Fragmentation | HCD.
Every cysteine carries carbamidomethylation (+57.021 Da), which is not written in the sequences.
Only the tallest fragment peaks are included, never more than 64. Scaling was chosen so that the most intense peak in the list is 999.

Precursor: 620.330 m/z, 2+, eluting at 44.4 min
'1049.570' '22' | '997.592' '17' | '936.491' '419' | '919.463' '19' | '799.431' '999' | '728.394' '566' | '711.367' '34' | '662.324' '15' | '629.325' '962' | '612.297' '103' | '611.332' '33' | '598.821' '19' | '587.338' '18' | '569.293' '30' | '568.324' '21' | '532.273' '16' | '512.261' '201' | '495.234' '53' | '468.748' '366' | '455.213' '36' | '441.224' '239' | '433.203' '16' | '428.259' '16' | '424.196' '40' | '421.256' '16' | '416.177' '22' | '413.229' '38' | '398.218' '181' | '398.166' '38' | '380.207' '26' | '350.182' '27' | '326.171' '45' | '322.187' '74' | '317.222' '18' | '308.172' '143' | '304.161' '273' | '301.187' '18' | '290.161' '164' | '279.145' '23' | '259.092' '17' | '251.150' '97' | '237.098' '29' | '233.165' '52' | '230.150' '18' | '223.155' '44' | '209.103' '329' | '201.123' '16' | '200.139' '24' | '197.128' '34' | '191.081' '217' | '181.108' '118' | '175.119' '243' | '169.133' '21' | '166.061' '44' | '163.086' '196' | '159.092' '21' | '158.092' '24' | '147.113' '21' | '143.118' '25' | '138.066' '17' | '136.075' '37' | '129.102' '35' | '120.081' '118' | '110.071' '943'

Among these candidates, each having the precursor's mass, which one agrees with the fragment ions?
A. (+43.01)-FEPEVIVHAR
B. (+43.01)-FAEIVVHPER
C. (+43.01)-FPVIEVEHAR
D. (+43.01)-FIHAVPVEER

Answer D: (+43.01)-FIHAVPVEER.

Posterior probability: 99%
Peak identities: 799.431 [y7+], 629.325 [y5+], 110.071 [imm(H)], 728.394 [y6+], 936.491 [b8+], 468.748 [b8++], 209.103 [int. HA], 304.161 [b2+], 175.119 [y1+], 441.224 [b3+], 191.081 [b1+], 512.261 [b4+], 163.086 [a1+], 308.172 [int. HAV], 181.108 [int. HA-CO], 120.081 [imm(F)], 612.297 [y5-NH3+], 251.150 [int. IH], 322.187 [int. IHA], 326.171 [int. PVE], 223.155 [int. IH-CO], 413.229 [a3+], 455.213 [int. PVEE], 197.128 [int. VP], 711.367 [y6-NH3+], 611.332 [b5+], 158.092 [y1-NH3+], 416.177 [y3-NH3+], 1049.570 [y9+], 169.133 [int. VP-CO], 919.463 [y8-NH3+], 259.092 [int. EE], 433.203 [y3+], 532.273 [y4+], 421.256 [int. IHAV]